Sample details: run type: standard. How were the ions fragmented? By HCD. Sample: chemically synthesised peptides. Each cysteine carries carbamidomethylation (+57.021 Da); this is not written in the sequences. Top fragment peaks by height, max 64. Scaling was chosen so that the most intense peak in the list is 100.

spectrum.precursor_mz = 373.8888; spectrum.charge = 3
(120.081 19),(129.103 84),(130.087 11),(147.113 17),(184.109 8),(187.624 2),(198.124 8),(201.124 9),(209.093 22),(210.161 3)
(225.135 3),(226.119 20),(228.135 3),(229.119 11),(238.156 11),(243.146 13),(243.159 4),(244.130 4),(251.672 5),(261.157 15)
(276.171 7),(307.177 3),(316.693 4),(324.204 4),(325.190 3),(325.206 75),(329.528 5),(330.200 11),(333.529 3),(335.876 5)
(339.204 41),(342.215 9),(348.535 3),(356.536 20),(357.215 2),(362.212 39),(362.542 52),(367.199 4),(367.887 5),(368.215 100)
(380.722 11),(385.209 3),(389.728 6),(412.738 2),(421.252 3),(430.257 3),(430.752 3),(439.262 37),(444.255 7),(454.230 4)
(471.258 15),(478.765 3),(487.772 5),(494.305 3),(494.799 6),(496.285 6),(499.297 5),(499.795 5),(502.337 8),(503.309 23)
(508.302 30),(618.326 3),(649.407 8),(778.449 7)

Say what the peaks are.
ion	m/z
precursor-NH3+++	368.215
y1-H2O	129.103
y5++	325.206
y7++	439.262
y8++	503.309
b2-NH3	226.119
imm(F)	120.081
y1	147.113
y2	261.157
b4	471.258
b2	243.146
y1-NH3	130.087
y6-H2O++	380.722
VE internal	229.119
VE-CO internal	201.124
b3	342.215
y5	649.407
y4	502.337
FK internal	276.171
y6	778.449
y8-NH3++	494.799
y6++	389.728
y8+++	335.876
y4++	251.672
precursor-H2O+++	367.887
b4-NH3	454.230
b3-H2O	324.204
y4-NH3++	243.159
y2-NH3	244.130
y5-NH3++	316.693
b2-H2O	225.135
LN internal	228.135
b3-NH3	325.190
b7-H2O++	421.252
b5	618.326
b8-NH3++	478.765
y7-NH3++	430.752
y8-H2O++	494.305
b7++	430.257
y3++	187.624
y3-NH3	357.215

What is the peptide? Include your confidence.
NKVEFKLNK - 99%